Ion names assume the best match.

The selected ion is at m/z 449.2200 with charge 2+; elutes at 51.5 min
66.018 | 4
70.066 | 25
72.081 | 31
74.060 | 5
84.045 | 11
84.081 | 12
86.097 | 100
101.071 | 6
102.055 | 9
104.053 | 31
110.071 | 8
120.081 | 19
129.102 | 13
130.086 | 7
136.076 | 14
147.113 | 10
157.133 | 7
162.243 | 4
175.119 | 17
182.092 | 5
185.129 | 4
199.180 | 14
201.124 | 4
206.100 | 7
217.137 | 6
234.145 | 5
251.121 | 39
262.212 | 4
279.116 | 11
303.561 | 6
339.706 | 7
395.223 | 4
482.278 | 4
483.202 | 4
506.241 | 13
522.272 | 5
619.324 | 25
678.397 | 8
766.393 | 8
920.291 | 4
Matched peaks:
| m/z | ion |
|---|---|
| 175.119 | y_1 +R |
| 506.241 | y_4 +AME |
| 619.324 | y_5 +L |
| 766.393 | y_6 +F |
| 279.116 | b_2 +MF |
| 251.121 | a_2 |
| 157.133 | LA-CO internal |
| 185.129 | LA internal |
| 84.045 | immonium E-H2O |
| 86.097 | immonium L/I |
| 102.055 | immonium E |
| 104.053 | immonium M |
| 120.081 | immonium F |
First choice: MFLAMER
Confidence: 0.95
Next best: none
Elemental formula: C39H64N10O10S2 | Error: +0.7 ppm | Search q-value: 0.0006 | Observed mass: 896.425 Da | Residues the ladder does not order: A4-E6

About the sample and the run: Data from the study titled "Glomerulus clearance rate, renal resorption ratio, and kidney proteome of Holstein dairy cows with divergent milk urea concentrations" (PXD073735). The sample under study is from Bos taurus. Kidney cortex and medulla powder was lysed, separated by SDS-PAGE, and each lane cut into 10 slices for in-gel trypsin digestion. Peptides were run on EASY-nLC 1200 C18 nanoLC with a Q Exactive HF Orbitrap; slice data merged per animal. Experimental condition: strain: German Holstein; material: kidney cortex and medulla; medium: total mixed ration, 15% crude protein. The sample was digested using trypsin. The peptides were measured on Q Exactive HF.